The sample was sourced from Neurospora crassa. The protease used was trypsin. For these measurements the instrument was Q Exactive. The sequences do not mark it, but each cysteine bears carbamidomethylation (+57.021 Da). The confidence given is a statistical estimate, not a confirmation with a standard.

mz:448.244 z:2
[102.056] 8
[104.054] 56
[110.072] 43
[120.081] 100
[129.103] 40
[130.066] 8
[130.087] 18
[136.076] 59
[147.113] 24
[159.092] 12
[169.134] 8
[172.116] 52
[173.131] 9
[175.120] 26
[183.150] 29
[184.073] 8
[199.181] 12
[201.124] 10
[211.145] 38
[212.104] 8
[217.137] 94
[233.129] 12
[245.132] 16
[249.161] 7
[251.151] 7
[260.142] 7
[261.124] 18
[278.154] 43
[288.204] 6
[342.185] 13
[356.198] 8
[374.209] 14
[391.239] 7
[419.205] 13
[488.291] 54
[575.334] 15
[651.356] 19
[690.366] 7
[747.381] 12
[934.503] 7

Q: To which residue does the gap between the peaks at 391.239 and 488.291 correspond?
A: Observed difference: 97.052. Matching residue: proline (P). Residue mass: 97.053.

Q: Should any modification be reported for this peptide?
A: No.

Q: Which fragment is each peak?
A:
147.113 y1+
278.154 y2+
391.239 y3+
488.291 y4+
651.356 y5+
245.132 b2+
129.103 y1-H2O+
130.087 y1-NH3+
260.142 y2-H2O+
261.124 y2-NH3+
374.209 y3-NH3+
217.137 a2+
183.150 int(PL-CO)
211.145 int(PL)
342.185 int(PLM)
104.054 imm. M
136.076 imm. Y

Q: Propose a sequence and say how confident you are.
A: MLYPLMK (99%)

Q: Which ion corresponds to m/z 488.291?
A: The m/z 488.291 peak is y4+, meaning the last 4 residues (PLMK), charge 1+.

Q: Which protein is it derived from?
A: Twinfilin (NCU16698, U9W5F4), residues 278 to 284.

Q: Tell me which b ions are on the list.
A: b2.